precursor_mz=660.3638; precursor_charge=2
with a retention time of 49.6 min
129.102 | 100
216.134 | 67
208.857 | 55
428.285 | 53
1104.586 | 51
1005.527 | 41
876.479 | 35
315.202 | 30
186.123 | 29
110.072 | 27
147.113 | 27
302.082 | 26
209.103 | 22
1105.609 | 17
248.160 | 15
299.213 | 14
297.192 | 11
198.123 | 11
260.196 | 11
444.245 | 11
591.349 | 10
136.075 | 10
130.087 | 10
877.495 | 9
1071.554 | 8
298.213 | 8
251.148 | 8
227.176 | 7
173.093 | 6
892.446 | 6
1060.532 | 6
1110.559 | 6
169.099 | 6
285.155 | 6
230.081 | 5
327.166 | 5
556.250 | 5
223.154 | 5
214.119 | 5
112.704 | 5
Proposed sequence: SKVEGEVYPALK
Confidence: very strong
Alternatives: nothing close
Chemical formula: C60H98N14O19 | Monoisotopic mass: 1318.7133 Da | Precursor error: -0.2 ppm | Share of listed intensity explained: 63% | Bonds covered: 7 of 11 | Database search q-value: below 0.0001 | Protein match: Lactate dehydrogenase (BSQ49_02390, A0A3Q8CBB8) | Protein's organism: Liquorilactobacillus hordei | Precursor neutral mass: 1318.713 Da
Fragment annotation: {"y1-H2O": 129.102, "b2": 216.134, "y4": 428.285, "y10": 1104.586, "y9": 1005.527, "y8": 876.479, "b3": 315.202, "y1": 147.113, "b3-H2O": 297.192, "b2-H2O": 198.123, "y2": 260.196, "b4": 444.245, "y5": 591.349, "immonium Y": 136.075, "y1-NH3": 130.087, "b8": 892.446, "b10": 1060.532, "internal-PA": 169.099}

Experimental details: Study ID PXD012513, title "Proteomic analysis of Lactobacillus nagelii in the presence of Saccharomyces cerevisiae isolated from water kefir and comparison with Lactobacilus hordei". The sample: organism: Liquorilactobacillus hordei; strain: TMW 1.1822; material: whole culture cells; treatment: none (single culture); time: 10 hour; medium: water kefir medium. Digestion was done with trypsin. Data were collected with HCD fragmentation on Q Exactive HF.